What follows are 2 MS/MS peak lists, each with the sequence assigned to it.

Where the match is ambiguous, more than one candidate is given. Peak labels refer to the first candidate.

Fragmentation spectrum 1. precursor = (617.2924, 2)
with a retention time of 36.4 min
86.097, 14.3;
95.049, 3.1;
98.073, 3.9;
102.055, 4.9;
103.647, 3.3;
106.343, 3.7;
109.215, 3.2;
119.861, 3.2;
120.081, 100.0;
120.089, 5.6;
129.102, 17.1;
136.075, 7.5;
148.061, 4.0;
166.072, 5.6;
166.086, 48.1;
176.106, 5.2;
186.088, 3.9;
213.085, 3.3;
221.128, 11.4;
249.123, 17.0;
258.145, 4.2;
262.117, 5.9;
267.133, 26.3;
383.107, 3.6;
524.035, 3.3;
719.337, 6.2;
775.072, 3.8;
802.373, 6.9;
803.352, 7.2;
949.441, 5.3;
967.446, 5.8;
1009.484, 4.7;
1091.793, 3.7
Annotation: F immonium 120.081, y1 166.086, y2 267.133, y2-H2O 249.123, b7-NH3 803.352, b7-H2O 802.373, b6 719.337, FN internal 262.117, b8 967.446, b8-H2O 949.441, E immonium 102.055, b2 258.145, NA internal 186.088
Peptide call: KEFNAETFTF - 90%

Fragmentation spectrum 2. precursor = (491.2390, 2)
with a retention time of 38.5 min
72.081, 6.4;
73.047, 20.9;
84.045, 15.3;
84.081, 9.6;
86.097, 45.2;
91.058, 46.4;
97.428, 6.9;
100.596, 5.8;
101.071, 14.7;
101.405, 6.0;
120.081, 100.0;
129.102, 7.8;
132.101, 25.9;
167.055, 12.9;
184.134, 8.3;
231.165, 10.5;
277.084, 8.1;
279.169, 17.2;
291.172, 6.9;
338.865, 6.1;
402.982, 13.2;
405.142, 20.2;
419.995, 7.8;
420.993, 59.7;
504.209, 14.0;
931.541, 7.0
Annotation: F immonium 120.081, L/I immonium 86.097, y1 132.101, b3 405.142, y2 279.169, E-H2O immonium 84.045, Q immonium 101.071, b4 504.209, b2 277.084, V immonium 72.081
Peptide call: M[+15.9949]EQVAQFL - 90%

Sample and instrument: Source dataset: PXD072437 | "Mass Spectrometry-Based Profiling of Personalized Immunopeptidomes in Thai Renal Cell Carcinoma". organism=Homo sapiens. Immunopeptidomes of renal cell carcinoma tumours from 13 patients were profiled to find tumour-specific HLA class I ligands and neoantigens. Patient exome sequencing gave personalised protein databases. Peptides were identified by database search and de novo sequencing, and each tumour's peptides were fractionated and run as a fraction series. The sample: material: kidney tumour tissue; clinical group: renal cell carcinoma; extract: HLA class I immunopeptides (W6/32 immunoprecipitation); fraction: 5. No protease was added before measurement. The mass spectrometer used for acquisition was Q Exactive HF.